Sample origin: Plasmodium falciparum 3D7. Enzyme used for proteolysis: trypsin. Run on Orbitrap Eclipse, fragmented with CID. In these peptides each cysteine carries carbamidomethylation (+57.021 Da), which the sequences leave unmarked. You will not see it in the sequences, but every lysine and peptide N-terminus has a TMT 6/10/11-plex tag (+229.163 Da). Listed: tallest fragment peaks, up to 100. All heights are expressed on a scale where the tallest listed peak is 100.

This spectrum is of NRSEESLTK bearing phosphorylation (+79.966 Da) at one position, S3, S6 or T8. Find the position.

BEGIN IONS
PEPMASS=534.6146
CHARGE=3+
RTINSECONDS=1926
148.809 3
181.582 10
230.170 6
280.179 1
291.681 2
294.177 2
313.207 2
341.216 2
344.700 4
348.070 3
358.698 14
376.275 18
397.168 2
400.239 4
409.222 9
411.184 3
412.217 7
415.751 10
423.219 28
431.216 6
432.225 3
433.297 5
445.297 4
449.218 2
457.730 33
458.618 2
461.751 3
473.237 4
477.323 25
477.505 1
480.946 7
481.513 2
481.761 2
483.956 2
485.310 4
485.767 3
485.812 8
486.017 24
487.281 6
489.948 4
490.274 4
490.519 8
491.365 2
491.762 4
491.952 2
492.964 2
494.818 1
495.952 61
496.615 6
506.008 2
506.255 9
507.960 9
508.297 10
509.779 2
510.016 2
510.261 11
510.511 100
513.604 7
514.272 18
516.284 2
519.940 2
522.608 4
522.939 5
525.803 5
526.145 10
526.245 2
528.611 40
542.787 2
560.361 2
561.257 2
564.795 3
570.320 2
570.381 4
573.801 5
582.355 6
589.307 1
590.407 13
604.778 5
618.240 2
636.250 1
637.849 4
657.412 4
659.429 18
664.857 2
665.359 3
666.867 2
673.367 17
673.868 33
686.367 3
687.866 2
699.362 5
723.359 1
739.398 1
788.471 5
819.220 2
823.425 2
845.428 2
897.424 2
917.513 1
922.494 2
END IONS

The ions y_2 at 477.323 and y_3 at 590.407 fit S6 and not T8. S6 accounts for b_4^2+ at 358.698, b_5^2+ at 423.219 and b_5 at 845.428, which S3 cannot do. The peptide is NRSEES(ph)LTK; the site is S6.

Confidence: 0.99
Ions assigned:
m/z 376.275: y_1
m/z 477.323: y_2
m/z 590.407: y_3
m/z 294.177: b_3^2+
m/z 358.698: b_4^2+
m/z 845.428: b_5
m/z 423.219: b_5^2+
m/z 659.429: y_4-H3PO4
m/z 739.398: y_4-H2O
m/z 788.471: y_5-H3PO4
m/z 917.513: y_6-H3PO4
m/z 570.320: b_3-NH3
m/z 699.362: b_4-NH3
m/z 457.730: b_6-H3PO4^2+
m/z 514.272: b_7-H3PO4^2+
m/z 564.795: b_8-H3PO4^2+
m/z 604.778: b_8-H2O^2+
m/z 528.611: prec-H2O^3+
m/z 230.170: whole tag